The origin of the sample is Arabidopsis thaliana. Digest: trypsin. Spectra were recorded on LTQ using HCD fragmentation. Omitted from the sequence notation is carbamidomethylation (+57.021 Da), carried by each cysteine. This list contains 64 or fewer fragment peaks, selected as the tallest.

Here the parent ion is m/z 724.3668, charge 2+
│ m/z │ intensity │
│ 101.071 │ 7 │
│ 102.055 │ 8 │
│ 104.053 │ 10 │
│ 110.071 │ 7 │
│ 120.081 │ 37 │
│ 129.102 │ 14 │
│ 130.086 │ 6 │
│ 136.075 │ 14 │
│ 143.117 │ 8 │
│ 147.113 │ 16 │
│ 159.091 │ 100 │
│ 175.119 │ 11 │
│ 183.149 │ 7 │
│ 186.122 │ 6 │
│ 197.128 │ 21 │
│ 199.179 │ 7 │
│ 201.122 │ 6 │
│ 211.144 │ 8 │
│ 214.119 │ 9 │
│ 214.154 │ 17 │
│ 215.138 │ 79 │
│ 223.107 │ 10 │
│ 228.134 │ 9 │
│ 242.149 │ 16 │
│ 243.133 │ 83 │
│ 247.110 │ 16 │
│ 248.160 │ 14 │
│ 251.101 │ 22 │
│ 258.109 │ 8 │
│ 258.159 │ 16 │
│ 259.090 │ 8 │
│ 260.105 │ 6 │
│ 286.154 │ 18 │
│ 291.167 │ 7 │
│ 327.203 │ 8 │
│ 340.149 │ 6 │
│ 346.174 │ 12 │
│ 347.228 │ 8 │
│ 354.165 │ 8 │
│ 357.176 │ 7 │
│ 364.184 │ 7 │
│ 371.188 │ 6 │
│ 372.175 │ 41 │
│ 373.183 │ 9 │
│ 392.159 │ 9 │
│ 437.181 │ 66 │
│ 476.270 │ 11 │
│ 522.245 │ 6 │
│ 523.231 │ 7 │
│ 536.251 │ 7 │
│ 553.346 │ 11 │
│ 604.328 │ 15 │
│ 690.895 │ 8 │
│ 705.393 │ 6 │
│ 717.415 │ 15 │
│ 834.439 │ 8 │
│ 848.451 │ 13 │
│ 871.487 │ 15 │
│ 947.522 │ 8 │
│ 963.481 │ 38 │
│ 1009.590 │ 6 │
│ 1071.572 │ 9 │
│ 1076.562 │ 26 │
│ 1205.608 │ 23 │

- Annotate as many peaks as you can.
  147.113 is y1 | 248.160 is y2 | 347.228 is y3 | 476.270 is y4 | 604.328 is y5 | 717.415 is y6 | 848.451 is y7 | 963.481 is y8 | 1076.562 is y9 | 1205.608 is y10 | 243.133 is b2 | 372.175 is b3 | 129.102 is y1-H2O | 130.086 is y1-NH3 | 354.165 is b3-H2O | 215.138 is a2 | 357.176 is internal QEV | 101.071 is Q immonium | 102.055 is E immonium | 104.053 is M immonium

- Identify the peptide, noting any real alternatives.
  1) LEEIDMLQEVTK (highly likely, 90%)